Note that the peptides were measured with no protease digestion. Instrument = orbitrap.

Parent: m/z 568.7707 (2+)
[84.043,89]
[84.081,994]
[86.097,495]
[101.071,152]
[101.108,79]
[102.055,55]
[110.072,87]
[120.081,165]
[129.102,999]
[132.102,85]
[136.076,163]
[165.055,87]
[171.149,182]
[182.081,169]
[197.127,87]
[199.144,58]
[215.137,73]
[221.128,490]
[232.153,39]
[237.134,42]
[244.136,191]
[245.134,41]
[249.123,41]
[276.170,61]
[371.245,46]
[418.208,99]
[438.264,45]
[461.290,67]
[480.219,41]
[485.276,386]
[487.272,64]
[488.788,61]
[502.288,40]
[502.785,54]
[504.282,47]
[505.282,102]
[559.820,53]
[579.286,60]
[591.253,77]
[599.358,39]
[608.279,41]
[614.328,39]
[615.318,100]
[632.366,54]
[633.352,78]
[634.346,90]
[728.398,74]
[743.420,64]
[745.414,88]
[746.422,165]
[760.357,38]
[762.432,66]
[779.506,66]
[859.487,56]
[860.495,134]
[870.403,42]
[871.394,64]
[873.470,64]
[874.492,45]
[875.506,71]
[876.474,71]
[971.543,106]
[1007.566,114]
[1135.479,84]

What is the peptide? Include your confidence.
TFQNDIHVY
Estimated probability: 0.95

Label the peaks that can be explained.
86.097 (imm. L/I) | 221.128 (a2) | 182.081 (y1) | 120.081 (imm. F) | 136.076 (imm. Y) | 101.071 (imm. Q) | 418.208 (y3) | 110.072 (imm. H) | 871.394 (y7-NH3) | 870.403 (y7-H2O) | 249.123 (b2) | 480.219 (NDIH internal) | 760.357 (y6)

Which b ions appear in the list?
b2.